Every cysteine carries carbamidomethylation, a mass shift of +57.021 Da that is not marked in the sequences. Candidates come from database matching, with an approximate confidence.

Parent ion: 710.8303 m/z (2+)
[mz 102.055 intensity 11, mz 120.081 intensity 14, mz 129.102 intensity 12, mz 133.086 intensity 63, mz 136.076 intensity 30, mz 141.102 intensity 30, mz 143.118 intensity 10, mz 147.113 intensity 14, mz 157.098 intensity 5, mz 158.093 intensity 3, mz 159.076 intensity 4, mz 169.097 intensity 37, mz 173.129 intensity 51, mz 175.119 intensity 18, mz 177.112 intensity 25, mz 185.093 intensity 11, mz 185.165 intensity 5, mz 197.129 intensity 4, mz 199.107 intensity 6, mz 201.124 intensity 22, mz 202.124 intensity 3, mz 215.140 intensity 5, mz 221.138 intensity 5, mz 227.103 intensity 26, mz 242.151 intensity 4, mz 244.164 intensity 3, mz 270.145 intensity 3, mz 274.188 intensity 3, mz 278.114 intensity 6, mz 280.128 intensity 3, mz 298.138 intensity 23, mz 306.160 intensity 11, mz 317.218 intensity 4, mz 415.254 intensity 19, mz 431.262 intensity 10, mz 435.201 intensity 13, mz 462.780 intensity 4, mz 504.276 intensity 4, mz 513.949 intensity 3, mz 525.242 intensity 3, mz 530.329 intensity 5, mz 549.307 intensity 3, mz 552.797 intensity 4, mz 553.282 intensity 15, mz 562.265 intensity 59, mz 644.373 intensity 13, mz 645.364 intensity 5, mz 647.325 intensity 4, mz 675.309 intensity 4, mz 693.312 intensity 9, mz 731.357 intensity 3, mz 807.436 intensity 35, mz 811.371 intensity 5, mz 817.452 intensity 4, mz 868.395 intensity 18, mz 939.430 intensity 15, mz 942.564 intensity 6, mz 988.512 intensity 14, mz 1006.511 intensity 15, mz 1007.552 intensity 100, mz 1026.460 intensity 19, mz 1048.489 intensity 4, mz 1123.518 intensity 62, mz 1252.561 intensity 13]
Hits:
1. APEPSAGTFQEMR (very strong)
PTMs: none
Calculated monoisotopic mass: 1419.6453 Da
Bond coverage: 10 of 12
Taxon: Homo sapiens
Residues whose order the peaks leave open: T8-Q10
Labelled peaks: [(102.055, "immonium E"), (120.081, "immonium F"), (141.102, "a2"), (158.093, "y1-NH3"), (169.097, "b2"), (175.119, "y1"), (270.145, "a3"), (280.128, "b3-H2O"), (298.138, "b3"), (306.160, "y2"), (435.201, "y3"), (562.265, "y10^2+"), (675.309, "y12^2+"), (693.312, "b8-H2O"), (811.371, "y6"), (868.395, "y7"), (939.430, "y8"), (1026.460, "y9"), (1123.518, "y10"), (1252.561, "y11")]

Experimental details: The sample was sourced from Homo sapiens. Conditions of this sample: method: Q Exactive, LC-MS/MS. Digestion enzyme: trypsin. Method used for fragmentation: HCD.